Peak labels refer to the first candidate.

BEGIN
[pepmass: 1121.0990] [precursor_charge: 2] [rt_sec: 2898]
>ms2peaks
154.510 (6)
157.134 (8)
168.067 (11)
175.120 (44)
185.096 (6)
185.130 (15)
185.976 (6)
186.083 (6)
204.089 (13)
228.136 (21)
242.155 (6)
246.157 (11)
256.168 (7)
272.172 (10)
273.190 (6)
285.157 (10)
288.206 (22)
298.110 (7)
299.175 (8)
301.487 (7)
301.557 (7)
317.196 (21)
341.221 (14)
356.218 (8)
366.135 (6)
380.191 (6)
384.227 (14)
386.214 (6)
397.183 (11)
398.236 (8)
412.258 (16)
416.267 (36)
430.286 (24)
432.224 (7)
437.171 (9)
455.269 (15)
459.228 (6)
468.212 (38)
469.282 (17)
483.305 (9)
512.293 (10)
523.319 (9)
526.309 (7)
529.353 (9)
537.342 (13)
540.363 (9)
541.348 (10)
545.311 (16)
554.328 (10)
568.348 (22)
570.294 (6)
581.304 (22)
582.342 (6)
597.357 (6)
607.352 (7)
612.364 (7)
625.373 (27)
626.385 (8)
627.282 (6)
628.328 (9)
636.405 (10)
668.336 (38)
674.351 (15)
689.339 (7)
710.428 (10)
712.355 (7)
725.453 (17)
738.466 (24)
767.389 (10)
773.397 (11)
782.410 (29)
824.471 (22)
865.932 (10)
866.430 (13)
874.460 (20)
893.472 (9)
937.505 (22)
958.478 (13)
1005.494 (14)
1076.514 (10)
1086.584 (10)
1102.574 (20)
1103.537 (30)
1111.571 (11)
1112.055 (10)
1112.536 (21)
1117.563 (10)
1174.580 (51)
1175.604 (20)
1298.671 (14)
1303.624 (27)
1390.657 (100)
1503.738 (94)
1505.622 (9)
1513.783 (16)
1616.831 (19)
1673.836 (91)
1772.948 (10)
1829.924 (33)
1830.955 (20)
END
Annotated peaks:
ion	m/z
y(1)+ +R	175.120
y(2)+ +A	246.157
y(3)+ +A	317.196
y(4)+ +I	430.286
y(5)+ +D	545.311
y(6)+ +E	674.351
y(8)+ +TV	874.460
y(10)+ +NE	1117.563
y(11)+ +G	1174.580
y(12)+ +E	1303.624
y(13)+ +S	1390.657
y(14)+ +I	1503.738
y(15)+ +I	1616.831
y(16)+ +G	1673.836
y(17)+ +V	1772.948
y(18)+ +G	1829.924
b(2)+ +AI	185.130
b(3)+ +A	256.168
b(4)+ +K[Formyl]	412.258
b(5)+ +G	469.282
b(6)+ +V	568.348
b(7)+ +G	625.373
b(8)+ +I	738.466
b(7)-H2O+	607.352
a(2)+	157.134
int(AK[Formyl])	228.136
int(AK[Formyl]G)	285.157
int(IAK[Formyl])	341.221
int(AK[Formyl]GV)	384.227
Peptide matches:
1. AIAK[Formyl]GVGIISEGNETVEDIAAR: 0.90
Mods: formylation on K4
Elemental formula: C95H161N27O35
Calculated monoisotopic mass: 2240.1648 Da
Precursor mass error: +8.3 ppm
Explained intensity: 48%
Bonds covered: 18 of 21
Neutral mass: 2240.183 Da

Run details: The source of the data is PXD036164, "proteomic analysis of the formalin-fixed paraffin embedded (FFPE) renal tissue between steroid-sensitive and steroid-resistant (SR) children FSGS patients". The sample was obtained from Homo sapiens. Conditions of this sample: material: kidney biopsy, formalin-fixed paraffin-embedded; clinical group: focal segmental glomerulosclerosis (children). Enzyme: trypsin. MS/MS on Q Exactive HF, fragmentation by HCD.